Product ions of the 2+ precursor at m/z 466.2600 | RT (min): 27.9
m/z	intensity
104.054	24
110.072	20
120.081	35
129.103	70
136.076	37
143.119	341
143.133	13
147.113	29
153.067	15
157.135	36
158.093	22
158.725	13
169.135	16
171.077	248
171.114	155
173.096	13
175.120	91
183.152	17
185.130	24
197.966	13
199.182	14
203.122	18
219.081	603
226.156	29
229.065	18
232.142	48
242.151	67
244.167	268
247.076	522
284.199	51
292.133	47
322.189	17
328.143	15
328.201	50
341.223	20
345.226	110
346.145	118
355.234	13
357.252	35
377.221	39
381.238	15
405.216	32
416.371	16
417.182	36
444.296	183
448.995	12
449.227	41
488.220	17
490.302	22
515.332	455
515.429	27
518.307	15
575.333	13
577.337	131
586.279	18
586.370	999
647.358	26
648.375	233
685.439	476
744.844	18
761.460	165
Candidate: DMVAAVLGR (0.99)
Calculated mass: 930.4957 Da
Error: +10.5 ppm
Backbone bonds with an ion: 7 of 8
Protein: UDP-N-acetylmuramoyl-tripeptide--D-alanyl-D-alanine ligase (murF, A0A8S0WHS8)
Species: Acididesulfobacillus acetoxydans
Measured neutral mass: 930.505 Da
Order not fixed by the main ion series: D1-M2
Matched peaks:
mz,ion
104.054,imm M
158.093,y1-NH3
175.120,y1
219.081,a2
229.065,b2-H2O
232.142,y2
242.151,internal-VAA
247.076,b2
328.201,y3-NH3
345.226,y3
346.145,b3
417.182,b4
444.296,y4
488.220,b5
515.332,y5
586.370,y6
685.439,y7
Apparently also in the isolation window: GLLAGYLPK, 2+, precursor 466.29. Ions: y1 147.113, b2 171.114, y2 244.167, b3 284.199, b4 355.234, y3 357.252, y5 577.337, y6 648.375, y7 761.460

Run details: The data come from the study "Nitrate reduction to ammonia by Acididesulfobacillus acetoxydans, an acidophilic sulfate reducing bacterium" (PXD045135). The material is from Acididesulfobacillus acetoxydans. The sample: strain: DSM 29876; material: cells; medium: anoxic basal medium with glycerol and yeast extract; time: mid-exponential phase; treatment: nitrate as electron acceptor (20 mM nitrate). Protease: trypsin. Instrument: Orbitrap Exploris 480 (fragmentation by HCD).